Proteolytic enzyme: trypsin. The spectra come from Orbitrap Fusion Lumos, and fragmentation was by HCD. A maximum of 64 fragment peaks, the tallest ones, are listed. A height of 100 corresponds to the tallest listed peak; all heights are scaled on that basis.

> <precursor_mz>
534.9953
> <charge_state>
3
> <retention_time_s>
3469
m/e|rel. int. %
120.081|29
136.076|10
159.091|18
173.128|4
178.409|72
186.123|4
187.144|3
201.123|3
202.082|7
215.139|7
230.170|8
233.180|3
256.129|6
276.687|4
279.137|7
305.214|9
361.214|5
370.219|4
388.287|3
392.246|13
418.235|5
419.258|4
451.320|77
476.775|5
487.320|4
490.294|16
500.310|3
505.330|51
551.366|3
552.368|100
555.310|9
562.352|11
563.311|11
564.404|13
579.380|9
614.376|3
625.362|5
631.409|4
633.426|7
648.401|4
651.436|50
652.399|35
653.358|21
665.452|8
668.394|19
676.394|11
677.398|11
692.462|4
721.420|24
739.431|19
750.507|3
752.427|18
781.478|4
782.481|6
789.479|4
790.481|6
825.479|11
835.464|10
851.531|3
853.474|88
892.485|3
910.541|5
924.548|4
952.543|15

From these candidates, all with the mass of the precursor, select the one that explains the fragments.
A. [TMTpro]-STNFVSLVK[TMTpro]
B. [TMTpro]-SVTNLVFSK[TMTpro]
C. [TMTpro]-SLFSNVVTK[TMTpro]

C, sequence [TMTpro]-SLFSNVVTK[TMTpro]. Match counts for b and y ions: 4 for A, 2 for B and 11 for C.

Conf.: high, 99%
Fragment ions: 120.081 = immonium F, 173.128 = int VT-CO, 201.123 = int VT, 202.082 = int SN, 276.687 = y2(2+), 305.214 = tag ion, 392.246 = b1, 451.320 = y1, 487.320 = b2-H2O, 505.330 = b2, 552.368 = y2, 633.426 = y3-H2O, 651.436 = y3, 652.399 = b3, 721.420 = b4-H2O, 739.431 = b4, 750.507 = y4, 825.479 = a5, 835.464 = b5-H2O, 853.474 = b5, 924.548 = a6, 952.543 = b6